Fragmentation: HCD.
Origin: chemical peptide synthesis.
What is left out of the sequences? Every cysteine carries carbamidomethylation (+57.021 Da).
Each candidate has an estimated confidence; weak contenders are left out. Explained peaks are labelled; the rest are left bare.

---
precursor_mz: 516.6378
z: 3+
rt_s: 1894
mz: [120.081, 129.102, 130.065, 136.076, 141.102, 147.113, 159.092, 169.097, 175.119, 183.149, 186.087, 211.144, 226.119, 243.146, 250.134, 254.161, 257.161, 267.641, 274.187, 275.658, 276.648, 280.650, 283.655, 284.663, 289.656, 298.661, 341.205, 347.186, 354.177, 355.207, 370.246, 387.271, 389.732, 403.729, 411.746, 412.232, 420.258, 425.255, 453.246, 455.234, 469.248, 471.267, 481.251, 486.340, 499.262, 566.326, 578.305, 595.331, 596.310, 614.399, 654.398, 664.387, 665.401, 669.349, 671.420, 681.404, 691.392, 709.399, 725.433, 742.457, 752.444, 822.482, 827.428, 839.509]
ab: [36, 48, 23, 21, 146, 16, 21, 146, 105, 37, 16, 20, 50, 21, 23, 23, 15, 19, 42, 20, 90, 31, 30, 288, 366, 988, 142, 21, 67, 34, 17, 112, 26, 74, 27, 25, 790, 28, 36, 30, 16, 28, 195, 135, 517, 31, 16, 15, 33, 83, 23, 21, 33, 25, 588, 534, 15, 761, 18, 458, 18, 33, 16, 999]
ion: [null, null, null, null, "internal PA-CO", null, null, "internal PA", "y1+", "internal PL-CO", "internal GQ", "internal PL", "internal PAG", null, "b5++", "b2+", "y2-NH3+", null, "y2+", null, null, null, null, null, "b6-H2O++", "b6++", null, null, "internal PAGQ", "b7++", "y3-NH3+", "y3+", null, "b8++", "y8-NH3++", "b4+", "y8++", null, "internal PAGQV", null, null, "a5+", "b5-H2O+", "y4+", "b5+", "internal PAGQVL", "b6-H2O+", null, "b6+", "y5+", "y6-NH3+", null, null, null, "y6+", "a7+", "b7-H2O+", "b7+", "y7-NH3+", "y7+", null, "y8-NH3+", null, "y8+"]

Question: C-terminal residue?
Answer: Residue: arginine (R).

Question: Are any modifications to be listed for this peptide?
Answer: Nope.

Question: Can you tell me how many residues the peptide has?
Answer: 15 residues.

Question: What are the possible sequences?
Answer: PRGTSPLPAGQVLVR
Reliability: very strong

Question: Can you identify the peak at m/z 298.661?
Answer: m/z 298.661 corresponds to b6++, i.e. the first 6 residues (PRGTSP), charge 2+.

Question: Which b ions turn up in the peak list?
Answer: b2, b4, b5, b6, b7 and b8.

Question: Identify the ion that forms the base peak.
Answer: m/z 839.509: y8+, the last 8 residues (PAGQVLVR), charge 1+.